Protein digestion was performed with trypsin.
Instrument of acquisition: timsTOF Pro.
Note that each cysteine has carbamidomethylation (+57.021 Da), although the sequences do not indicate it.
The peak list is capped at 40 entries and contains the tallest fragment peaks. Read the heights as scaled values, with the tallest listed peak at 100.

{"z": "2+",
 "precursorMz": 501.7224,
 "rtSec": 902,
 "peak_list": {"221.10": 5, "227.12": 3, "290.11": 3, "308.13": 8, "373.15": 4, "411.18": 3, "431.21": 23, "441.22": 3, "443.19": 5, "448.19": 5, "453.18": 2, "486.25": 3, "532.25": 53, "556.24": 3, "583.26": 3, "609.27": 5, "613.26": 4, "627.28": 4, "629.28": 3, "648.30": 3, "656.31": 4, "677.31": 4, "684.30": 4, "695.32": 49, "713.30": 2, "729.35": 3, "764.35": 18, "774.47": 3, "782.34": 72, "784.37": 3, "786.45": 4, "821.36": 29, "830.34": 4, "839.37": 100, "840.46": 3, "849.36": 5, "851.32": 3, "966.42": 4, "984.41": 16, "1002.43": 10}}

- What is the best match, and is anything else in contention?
  YGSYTGFAH - 99%

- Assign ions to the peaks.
  b2 221.10; b3-H2O 290.11; b3 308.13; y8-H2O(2+) 411.18; y4 431.21; b4-H2O 453.18; y5 532.25; y6-H2O 677.31; y6 695.32; y7 782.34; y8-H2O 821.36; y8 839.37; p 1002.43

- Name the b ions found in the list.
  b2 and b3.

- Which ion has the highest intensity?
  m/z 839.37 is labelled y8, which refers to the last 8 residues (GSYTGFAH), charge 1+.

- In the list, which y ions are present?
  y4, y5, y6, y7 and y8.